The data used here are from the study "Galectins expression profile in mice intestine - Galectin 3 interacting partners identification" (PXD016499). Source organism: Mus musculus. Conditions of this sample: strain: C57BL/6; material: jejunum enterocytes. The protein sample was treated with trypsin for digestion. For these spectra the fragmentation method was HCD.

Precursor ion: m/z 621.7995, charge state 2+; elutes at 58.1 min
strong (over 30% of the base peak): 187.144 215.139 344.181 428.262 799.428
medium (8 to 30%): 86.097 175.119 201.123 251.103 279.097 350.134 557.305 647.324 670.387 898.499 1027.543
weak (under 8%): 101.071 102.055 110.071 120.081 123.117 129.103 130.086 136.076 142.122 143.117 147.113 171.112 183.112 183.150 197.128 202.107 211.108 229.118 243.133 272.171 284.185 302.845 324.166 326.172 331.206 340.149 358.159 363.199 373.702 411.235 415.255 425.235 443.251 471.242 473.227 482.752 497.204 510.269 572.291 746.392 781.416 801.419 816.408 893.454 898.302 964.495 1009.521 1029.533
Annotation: {"175.119": "y1", "363.199": "y3", "510.269": "y4", "647.324": "y5", "324.166": "y5++", "746.392": "y6", "373.702": "y6++", "893.454": "y7", "964.495": "y8", "482.752": "y8++", "279.097": "b2", "350.134": "b3", "497.204": "b4", "358.159": "b6-H2O++", "251.103": "a2", "110.071": "immonium H", "120.081": "immonium F", "136.076": "immonium Y"}
Best match: DYAFVHFTSR
Probability: 99%
Modifications: none
Formula: C58H79N15O16
Monoisotopic mass: 1241.5829 Da
Mass error: +1.2 ppm
Intensity explained: 19%
Backbone bonds with an ion: 7 of 9
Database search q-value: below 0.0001
Protein: RNA-binding protein 47 (Rbm47, Q91WT8)
Residues: 282-291
Likely also present: TLEVEIEPGVR (2+, m/z 621.34): b2 215.139, y3 331.206, b3 344.181, y4 428.262, b4 443.251, y5 557.305, b5 572.291, y6 670.387, y7 799.428, y8 898.499, y9 1027.543